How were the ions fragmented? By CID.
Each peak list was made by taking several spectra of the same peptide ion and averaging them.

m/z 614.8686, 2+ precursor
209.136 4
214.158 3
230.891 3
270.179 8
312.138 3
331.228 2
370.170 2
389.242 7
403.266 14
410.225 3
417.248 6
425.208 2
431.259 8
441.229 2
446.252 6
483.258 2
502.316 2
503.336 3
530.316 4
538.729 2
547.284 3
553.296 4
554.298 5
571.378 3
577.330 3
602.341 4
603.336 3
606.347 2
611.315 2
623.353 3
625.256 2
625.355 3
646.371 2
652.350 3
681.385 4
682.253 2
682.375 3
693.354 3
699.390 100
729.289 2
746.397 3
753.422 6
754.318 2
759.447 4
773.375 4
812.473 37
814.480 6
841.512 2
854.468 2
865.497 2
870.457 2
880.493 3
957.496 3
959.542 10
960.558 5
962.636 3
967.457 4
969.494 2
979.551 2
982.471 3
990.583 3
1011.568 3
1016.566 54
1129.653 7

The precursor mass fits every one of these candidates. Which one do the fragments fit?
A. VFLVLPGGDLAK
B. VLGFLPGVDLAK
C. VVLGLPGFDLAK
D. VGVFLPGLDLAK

Candidate B.

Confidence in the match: 99%
Annotation: y(7) = 699.390 | y(10) = 1016.566 | y(8) = 812.473 | y(9) = 959.542 | int. LGFL = 431.259 | b(3) = 270.179 | a(4) = 389.242 | y(11) = 1129.653 | y(4) = 446.252 | b(4) = 417.248 | y(9)+i = 960.558 | y(6) = 602.341 | int. PGVDLA = 553.296 | b(5) = 530.316 | y(7)-H2O = 681.385 | y(6)+i = 603.336 | y(7)-NH3 = 682.375 | b(10) = 1011.568 | parent-NH3^2 = 606.347 | y(3) = 331.228